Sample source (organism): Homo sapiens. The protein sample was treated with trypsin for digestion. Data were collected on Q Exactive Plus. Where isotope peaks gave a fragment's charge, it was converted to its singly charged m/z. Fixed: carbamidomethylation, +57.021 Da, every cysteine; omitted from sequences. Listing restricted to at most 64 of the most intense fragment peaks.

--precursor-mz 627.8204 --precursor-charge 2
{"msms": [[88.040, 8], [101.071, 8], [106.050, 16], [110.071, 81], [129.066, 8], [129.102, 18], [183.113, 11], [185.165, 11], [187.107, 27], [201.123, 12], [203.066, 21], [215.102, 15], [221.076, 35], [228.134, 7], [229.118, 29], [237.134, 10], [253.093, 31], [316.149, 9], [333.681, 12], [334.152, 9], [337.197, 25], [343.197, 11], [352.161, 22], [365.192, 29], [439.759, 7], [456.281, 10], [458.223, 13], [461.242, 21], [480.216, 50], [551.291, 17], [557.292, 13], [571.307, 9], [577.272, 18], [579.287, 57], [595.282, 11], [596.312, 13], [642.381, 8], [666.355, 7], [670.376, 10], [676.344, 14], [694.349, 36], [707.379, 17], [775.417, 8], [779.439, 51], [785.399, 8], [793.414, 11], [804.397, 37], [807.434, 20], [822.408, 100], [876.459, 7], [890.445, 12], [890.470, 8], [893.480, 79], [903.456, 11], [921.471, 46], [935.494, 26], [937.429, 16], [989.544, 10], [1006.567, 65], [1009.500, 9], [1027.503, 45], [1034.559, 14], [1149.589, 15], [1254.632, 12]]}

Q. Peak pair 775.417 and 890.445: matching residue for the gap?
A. gap=115.028; residue=aspartate (D); residue mass=115.027

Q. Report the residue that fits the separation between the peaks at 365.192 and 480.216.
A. Taking the difference yields 115.024, in agreement with aspartate (D), residue mass 115.027.

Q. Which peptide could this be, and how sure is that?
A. GAVHDVKDVLDS
Confidence in the match: 0.99

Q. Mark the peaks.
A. [(106.050, "y1"), (221.076, "y2"), (676.344, "y6"), (775.417, "y7"), (890.445, "y8"), (1027.503, "y9"), (129.066, "b2"), (228.134, "b3"), (365.192, "b4"), (480.216, "b5"), (579.287, "b6"), (707.379, "b7"), (822.408, "b8"), (921.471, "b9"), (461.242, "b9 2+"), (1034.559, "b10"), (1149.589, "b11"), (88.040, "y1-H2O"), (203.066, "y2-H2O"), (316.149, "y3-H2O"), (1009.500, "y9-H2O"), (804.397, "b8-H2O"), (101.071, "a2"), (337.197, "a4"), (551.291, "a6"), (893.480, "a9"), (1006.567, "a10"), (1254.632, "p"), (187.107, "DV-CO internal"), (201.123, "LD-CO internal"), (215.102, "DV internal"), (229.118, "LD internal"), (237.134, "VH internal"), (253.093, "HD internal"), (343.197, "DVK internal"), (352.161, "VHD internal"), (456.281, "KDVL internal"), (458.223, "DVKD internal"), (110.071, "Imm-H")]

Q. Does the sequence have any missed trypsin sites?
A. missed=1; after K7.

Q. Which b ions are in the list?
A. b2, b3, b4, b5, b6, b7, b8, b9, b10 and b11.

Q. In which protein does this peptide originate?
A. Dermcidin (DCD, P81605), residues 97 to 108.

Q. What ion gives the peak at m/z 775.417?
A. m/z 775.417 is due to y7, that is, the last 7 residues (VKDVLDS), charge 1+.